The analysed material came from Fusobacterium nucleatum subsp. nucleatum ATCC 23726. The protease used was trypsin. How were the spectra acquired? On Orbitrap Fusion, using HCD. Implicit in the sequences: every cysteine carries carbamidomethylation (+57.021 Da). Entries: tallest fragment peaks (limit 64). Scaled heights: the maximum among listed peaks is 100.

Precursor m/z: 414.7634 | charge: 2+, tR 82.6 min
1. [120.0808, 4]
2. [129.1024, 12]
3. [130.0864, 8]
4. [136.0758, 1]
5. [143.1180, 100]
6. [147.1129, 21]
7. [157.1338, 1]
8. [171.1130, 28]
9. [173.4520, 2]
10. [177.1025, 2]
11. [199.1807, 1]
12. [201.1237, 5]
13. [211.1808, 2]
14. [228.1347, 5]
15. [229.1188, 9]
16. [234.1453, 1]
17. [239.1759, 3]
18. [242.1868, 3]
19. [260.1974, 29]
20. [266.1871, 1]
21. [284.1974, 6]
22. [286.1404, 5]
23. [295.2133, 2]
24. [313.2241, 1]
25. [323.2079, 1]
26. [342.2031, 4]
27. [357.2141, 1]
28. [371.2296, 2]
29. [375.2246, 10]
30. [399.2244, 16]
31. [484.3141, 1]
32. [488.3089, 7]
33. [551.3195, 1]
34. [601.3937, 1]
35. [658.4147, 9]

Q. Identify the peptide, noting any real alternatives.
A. GLGIIDIK
How sure: very strong, 99%

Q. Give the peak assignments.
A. {"y1 +K": 147.1129, "y2 +I": 260.1974, "y3 +D": 375.2246, "y4 +I": 488.3089, "y5 +I": 601.3937, "y6 +G": 658.4147, "b2 +GL": 171.1130, "b3 +G": 228.1347, "y1-H2O": 129.1024, "y1-NH3": 130.0864, "y2-H2O": 242.1868, "y3-H2O": 357.2141, "b4-H2O": 323.2079, "b6-H2O": 551.3195, "a2": 143.1180, "internal-ID-CO": 201.1237, "internal-ID": 229.1188, "internal-LGI": 284.1974, "internal-IID": 342.2031, "internal-GIID": 399.2244}